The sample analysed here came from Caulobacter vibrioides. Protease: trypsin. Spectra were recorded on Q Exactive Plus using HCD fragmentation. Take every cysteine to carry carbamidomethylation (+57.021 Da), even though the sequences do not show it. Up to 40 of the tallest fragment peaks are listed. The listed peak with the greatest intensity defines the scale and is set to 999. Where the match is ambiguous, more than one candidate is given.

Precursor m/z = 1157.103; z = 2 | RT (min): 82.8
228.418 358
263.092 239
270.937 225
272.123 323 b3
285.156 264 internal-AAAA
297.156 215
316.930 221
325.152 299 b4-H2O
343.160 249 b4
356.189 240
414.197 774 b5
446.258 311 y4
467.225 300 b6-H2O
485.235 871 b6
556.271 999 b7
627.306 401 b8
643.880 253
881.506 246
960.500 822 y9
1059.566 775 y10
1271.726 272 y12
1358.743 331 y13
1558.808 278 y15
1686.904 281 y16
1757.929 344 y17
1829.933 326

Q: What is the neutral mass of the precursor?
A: 2312.191 Da, obtained as 2 × (m/z − 1.00728).

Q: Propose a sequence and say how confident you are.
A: EAAAAAAAQEASLVVSNLAEGLEK, probability 99%

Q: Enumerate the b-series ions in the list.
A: b3, b4, b5, b6, b7 and b8.

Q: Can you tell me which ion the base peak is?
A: The peak at m/z 556.271 is the ion b7, which here means the first 7 residues (EAAAAAA), charge 1+.

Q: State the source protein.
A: Chemoreceptor McpA (mcpA, Q00986), residues 289 to 312.

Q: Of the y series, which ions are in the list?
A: y4, y9, y10, y12, y13, y15, y16 and y17.